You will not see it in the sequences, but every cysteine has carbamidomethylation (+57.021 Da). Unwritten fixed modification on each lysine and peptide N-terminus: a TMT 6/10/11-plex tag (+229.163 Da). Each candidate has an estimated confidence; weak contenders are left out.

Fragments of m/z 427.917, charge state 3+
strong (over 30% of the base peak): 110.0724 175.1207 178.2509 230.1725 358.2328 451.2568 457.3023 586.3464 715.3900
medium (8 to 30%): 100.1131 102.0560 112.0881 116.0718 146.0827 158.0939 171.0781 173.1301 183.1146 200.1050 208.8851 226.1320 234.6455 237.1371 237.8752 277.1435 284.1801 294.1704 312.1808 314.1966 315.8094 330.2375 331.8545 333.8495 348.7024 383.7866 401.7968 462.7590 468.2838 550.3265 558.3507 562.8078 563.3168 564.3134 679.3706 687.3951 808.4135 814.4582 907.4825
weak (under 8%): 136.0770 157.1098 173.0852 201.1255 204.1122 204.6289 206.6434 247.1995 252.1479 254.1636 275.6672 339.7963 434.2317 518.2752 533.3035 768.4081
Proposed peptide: QVEEVHRR
Probability correct: 99%
Modifications: only the fixed ones
Monoisotopic mass: 1280.7152 Da
Intensity explained: 67%
Residues whose order the peaks leave open: H6-R7
Interpreted peaks: immonium E = 102.0560; immonium H = 110.0724; immonium R-NH3 = 112.0881; y1-H2O = 157.1098; y1-NH3 = 158.0939; y1 = 175.1207; y3-NH3++ = 226.1320; whole tag = 230.1725; y3++ = 234.6455; int VH = 237.1371; y4-NH3++ = 275.6672; y4++ = 284.1801; int HR = 294.1704; y2-NH3 = 314.1966; a1 = 330.2375; y5++ = 348.7024; b1 = 358.2328; y3-NH3 = 451.2568; b2 = 457.3023; y7++ = 462.7590; y3 = 468.2838; y4-NH3 = 550.3265; a3 = 558.3507; b3 = 586.3464; y5-NH3 = 679.3706; a4 = 687.3951; b4 = 715.3900; y6-NH3 = 808.4135; b5 = 814.4582; y7-NH3 = 907.4825

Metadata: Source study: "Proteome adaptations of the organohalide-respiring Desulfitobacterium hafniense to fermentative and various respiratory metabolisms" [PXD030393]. Sample species: Desulfitobacterium hafniense DCB-2. Proteins were digested with trypsin. The mass spectrometer used was Orbitrap Fusion Lumos, with HCD as the fragmentation method.